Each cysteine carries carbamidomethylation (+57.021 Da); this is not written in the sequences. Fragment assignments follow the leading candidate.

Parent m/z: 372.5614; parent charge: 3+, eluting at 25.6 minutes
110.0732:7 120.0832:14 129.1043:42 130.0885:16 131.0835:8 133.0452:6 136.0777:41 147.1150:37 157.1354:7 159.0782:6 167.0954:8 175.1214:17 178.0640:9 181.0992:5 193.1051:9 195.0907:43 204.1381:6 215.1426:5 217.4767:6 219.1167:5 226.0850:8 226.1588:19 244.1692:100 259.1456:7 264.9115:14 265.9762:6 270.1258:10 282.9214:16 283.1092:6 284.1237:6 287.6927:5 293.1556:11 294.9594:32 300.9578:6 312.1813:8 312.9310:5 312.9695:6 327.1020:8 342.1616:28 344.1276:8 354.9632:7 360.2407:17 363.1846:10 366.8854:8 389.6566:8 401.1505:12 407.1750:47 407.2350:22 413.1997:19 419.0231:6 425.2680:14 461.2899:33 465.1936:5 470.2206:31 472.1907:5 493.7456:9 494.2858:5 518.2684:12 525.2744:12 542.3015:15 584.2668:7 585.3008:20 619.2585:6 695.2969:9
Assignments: 175.1214 y1+ +R; 360.2407 y3+ +GK; 461.2899 y4+ +T; 287.6927 y5++ +L; 494.2858 y9++; 542.3015 b5+; 407.2350 b8++ +LTG; 525.2744 b5-NH3+; 366.8854 parent-NH3+++
Hits:
  KALNDLTGKR (0.90)
PTMs: none
Elemental formula: C47H86N16O15
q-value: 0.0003
From protein: Small ribosomal subunit protein uS3 (rpsC, A0A1D2KUI7)
Residues: 88-97
Order not shown by the fragments: A2-D5
Probably mixed in: GHFAGNQYPK, charge 3, m/z 373.52; its peaks: 147.1150 y1+; 195.0907 b2+; 244.1692 y2+; 342.1616 b3+; 413.1997 b4+; 470.2206 b5+; 584.2668 b6+

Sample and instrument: Sample conditions: material: bacterial cells; medium: meat simulation medium; time: exponential growth phase. Proteolysis: trypsin. The measurements used Q Exactive HF-X as the mass spectrometer and HCD for fragmentation.